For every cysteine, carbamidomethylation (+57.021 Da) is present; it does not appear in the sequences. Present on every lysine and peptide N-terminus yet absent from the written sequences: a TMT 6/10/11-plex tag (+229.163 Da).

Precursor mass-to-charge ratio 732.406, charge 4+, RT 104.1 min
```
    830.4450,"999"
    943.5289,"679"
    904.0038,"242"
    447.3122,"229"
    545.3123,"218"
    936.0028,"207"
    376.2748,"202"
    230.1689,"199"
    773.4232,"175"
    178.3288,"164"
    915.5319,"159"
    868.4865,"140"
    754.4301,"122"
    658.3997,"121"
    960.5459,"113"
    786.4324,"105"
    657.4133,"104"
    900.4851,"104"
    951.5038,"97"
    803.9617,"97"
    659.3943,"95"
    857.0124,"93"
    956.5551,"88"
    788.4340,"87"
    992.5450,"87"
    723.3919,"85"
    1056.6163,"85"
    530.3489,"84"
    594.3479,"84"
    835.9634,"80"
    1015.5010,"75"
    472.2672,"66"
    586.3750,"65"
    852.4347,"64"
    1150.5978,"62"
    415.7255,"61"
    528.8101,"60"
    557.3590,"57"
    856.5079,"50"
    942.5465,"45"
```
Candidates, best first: {"SLDLDGIIAEVKAQYEEM[Oxidation]AK": "99%"}
PTMs: oxidation on M18; Calculated mass: 2925.5978 Da; Share of listed intensity explained: 93%; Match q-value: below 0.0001; Source protein: Keratin, type II cytoskeletal 7 (KRT7, P08729); Organism: Homo sapiens; Order not shown by the fragments: S1-D3, A13-Q14
Fragment assignments: intact tag 230.1689, y1 376.2748, y2 447.3122, y3-CH4SO 530.3489, b3 545.3123, int(KAQ) 557.3590, int(EVK) 586.3750, y3 594.3479, int(AEVK) 657.4133, b4 658.3997, y4-CH4SO 659.3943, y4 723.3919, y9-CH4SO²⁺ 754.4301, b5 773.4232, y9²⁺ 786.4324, y5-CH4SO 788.4340, y10-CH4SO²⁺ 803.9617, b6 830.4450, y10²⁺ 835.9634, y5 852.4347, b12²⁺ 857.0124, y11-CH4SO²⁺ 868.4865, y11²⁺ 900.4851, y12-CH4SO²⁺ 904.0038, a7 915.5319, y12²⁺ 936.0028, b7 943.5289, y6-CH4SO 951.5038, b14²⁺ 956.5551, y13-CH4SO²⁺ 960.5459, y13²⁺ 992.5450, y6 1015.5010, b8 1056.6163, y8-CH4SO 1150.5978

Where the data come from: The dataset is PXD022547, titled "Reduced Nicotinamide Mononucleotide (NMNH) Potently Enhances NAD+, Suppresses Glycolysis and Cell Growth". Sample source (organism): Homo sapiens. Sample conditions: material: cultured cells. enzyme=trypsin. Instrument used: Orbitrap Fusion Lumos. Fragmentation used: HCD.